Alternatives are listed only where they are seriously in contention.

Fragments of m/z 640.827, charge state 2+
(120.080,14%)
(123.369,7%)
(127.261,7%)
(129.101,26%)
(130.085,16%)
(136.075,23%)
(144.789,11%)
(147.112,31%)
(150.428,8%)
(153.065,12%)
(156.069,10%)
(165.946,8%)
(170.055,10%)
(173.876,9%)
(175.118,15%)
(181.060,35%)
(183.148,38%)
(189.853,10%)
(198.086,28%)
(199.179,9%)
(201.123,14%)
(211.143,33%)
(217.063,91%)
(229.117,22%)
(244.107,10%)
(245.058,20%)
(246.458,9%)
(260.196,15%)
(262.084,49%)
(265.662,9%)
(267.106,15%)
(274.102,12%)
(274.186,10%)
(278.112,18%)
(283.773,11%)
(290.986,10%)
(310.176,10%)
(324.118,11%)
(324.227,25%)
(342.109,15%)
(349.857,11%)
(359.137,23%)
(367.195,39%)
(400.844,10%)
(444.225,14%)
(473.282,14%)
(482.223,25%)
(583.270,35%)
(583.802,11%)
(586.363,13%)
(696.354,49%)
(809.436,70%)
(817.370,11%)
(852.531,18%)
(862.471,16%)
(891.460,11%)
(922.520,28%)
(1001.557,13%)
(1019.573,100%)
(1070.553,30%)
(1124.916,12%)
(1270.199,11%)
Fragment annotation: 147.11: y1, 310.18: y2, 367.20: y3, 482.22: y4, 583.27: y5, 696.35: y6, 809.44: y7, 922.52: y8, 1019.57: y9, 262.08: b2, 359.14: b3, 129.10: y1-H2O, 130.09: y1-NH3, 1001.56: y9-H2O, 198.09: b2-CH4SO, 245.06: b2-NH3, 342.11: b3-NH3, 1070.55: b10-CH4SO, 183.15: int. PL-CO, 211.14: int. PL, 274.10: int. TDG, 324.23: int. PLL, 136.08: Y immonium
Candidate peptides:
  M[+15.9949]NPLLLTDGYK [near certain]
PTMs: oxidation on M1
Monoisotopic mass: 1279.6482 Da
Bond coverage: 9 of 10
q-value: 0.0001
Source protein: Nicotinamide phosphoribosyltransferase (Fjoh_0745, A5FLZ1)
Location: 1-11
Organism: Flavobacterium johnsoniae
Residues the ladder does not order: M1-N2

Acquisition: Material from Flavobacterium johnsoniae UW101 was analysed. Experimental condition: strain: UW101; material: soluble fraction; extract: SDS-PAGE gel bands, trypsin digest. Peptides were produced with trypsin as the protease. The mass spectrometer was Orbitrap Fusion Lumos.